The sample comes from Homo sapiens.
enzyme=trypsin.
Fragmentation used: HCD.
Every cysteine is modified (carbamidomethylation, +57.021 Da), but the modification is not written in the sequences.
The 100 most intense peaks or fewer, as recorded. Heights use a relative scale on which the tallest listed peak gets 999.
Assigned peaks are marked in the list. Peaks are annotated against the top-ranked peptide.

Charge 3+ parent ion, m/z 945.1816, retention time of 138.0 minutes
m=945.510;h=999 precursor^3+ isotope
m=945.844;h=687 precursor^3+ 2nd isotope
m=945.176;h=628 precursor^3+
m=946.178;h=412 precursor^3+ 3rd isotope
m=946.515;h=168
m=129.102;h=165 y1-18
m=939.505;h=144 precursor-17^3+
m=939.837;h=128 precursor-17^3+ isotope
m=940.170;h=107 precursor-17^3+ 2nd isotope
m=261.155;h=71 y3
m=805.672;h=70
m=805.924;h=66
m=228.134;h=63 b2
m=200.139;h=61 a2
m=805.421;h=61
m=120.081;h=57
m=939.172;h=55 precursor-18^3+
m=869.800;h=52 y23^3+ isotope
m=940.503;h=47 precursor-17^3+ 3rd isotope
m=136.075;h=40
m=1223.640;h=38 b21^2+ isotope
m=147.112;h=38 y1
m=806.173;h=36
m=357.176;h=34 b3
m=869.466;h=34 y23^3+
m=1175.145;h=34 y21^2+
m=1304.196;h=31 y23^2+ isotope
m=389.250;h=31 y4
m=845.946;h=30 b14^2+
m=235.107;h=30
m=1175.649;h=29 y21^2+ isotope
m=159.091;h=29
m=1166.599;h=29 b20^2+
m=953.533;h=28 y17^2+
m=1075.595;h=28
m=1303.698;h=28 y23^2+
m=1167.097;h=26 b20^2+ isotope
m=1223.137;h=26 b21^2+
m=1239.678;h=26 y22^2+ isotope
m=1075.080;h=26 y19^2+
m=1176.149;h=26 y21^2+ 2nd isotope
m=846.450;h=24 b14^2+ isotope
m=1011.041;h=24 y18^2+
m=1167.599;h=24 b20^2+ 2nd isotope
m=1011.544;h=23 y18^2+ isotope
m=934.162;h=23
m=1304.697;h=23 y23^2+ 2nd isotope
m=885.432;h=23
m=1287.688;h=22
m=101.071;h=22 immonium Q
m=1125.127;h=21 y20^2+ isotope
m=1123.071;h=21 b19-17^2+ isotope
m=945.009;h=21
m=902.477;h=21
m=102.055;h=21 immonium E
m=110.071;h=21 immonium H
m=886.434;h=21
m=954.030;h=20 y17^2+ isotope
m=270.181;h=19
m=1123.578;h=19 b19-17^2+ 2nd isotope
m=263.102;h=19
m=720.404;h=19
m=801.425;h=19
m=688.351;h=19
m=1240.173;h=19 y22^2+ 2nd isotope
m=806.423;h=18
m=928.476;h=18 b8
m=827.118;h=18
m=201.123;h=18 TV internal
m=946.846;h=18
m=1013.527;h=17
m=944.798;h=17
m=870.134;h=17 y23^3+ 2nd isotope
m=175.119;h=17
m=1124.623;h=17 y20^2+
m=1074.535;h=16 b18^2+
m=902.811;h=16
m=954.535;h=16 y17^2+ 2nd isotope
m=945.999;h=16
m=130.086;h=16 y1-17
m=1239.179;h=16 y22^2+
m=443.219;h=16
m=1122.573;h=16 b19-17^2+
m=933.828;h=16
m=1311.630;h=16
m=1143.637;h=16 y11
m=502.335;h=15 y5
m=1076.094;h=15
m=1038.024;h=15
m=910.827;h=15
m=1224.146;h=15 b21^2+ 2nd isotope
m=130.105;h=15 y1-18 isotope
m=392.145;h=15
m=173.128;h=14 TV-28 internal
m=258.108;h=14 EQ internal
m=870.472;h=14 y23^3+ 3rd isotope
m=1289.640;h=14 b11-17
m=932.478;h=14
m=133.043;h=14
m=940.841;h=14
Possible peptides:
1. NLEQTVKDLQHRLDEAEQLALKGGK (firm, 99%)
Modified residues: none
Formula: C121H205N37O41
Theoretical neutral mass: 2832.5094 Da
Stretches of unproven order: N1-L2, L9-D14, E15-Q18, L19-A20